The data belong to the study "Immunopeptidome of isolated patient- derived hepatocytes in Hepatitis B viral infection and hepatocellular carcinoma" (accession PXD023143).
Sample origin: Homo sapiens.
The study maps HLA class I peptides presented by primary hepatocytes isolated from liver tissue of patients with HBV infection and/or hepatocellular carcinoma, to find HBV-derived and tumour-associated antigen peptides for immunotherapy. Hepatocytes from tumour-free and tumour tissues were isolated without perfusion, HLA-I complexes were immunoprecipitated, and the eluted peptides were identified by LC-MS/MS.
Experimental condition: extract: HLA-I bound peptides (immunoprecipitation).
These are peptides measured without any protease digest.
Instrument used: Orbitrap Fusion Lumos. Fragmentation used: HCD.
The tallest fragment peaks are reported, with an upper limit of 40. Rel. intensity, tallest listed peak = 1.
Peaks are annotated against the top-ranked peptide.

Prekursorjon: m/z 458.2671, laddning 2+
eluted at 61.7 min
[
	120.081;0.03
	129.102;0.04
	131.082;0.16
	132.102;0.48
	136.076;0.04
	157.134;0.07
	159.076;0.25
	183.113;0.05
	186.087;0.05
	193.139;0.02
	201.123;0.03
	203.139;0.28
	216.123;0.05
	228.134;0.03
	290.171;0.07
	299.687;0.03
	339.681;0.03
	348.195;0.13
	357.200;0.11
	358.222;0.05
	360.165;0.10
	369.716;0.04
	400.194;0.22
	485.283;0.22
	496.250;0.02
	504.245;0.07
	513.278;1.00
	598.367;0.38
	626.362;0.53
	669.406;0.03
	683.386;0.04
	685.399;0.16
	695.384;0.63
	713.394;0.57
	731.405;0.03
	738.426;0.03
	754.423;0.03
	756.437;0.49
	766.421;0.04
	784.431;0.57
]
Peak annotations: y1 +L (132.102); y2 +A (203.139); y3 +S (290.171); b3 +REN (400.194); b4 +L (513.278); b5 +I (626.362); b6 +S (713.394); b6++ (357.200); b7 +A (784.431); b4-NH3 (496.250); b6-H2O (695.384); b6-H2O++ (348.195); b7-H2O (766.421); a4 (485.283); a5 (598.367); a6 (685.399); a7 (756.437); int. SA-CO (131.082); int. SA (159.076); int. IS-H2O (183.113); int. IS (201.123); int. NL (228.134)
Peptide matches:
1. RENLISAL	90%
Modified residues: none | Chemical formula: C39H70N12O13 | Monoisotopic mass: 914.5185 Da | Precursor error: +1.2 ppm | Order not shown by the fragments: R1-N3